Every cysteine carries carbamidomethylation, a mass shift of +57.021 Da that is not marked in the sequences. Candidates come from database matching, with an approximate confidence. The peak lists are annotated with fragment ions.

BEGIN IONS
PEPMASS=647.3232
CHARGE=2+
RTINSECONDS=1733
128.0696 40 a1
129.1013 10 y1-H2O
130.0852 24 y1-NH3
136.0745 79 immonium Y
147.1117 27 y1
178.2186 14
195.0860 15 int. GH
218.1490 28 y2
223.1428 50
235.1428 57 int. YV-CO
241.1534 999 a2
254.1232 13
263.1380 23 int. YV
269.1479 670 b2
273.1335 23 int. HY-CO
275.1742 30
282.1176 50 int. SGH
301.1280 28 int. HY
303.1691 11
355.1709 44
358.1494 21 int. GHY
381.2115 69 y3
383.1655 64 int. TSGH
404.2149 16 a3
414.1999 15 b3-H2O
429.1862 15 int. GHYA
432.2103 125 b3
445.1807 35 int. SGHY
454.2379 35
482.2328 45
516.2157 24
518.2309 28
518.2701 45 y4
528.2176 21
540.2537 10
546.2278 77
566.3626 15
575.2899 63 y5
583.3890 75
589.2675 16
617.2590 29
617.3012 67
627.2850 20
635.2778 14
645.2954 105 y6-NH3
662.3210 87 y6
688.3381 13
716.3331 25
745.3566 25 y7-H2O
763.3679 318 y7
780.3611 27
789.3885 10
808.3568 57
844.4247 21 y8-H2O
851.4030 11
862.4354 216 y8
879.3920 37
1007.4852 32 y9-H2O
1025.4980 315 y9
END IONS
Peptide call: (+26.02)-ELYVTSGHYAK
Probability: 0.85
Other contenders: none of these (0.15)
Calculated monoisotopic mass: 1292.6401 Da
Share of listed intensity explained: 82%
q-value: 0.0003
Protein match: Threonine--tRNA ligase (thrS, A5FP01)
Location: 300-310
Species: Flavobacterium johnsoniae
Measured neutral mass: 1292.632 Da
Order taken from the database: E1-L2

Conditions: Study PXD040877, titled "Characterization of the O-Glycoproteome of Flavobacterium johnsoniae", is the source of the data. Derived from Flavobacterium johnsoniae UW101. The sample: strain: UW101; material: soluble fraction; extract: SDS-PAGE gel bands, trypsin digest. The digesting enzyme was trypsin. MS instrument: Orbitrap Fusion Lumos.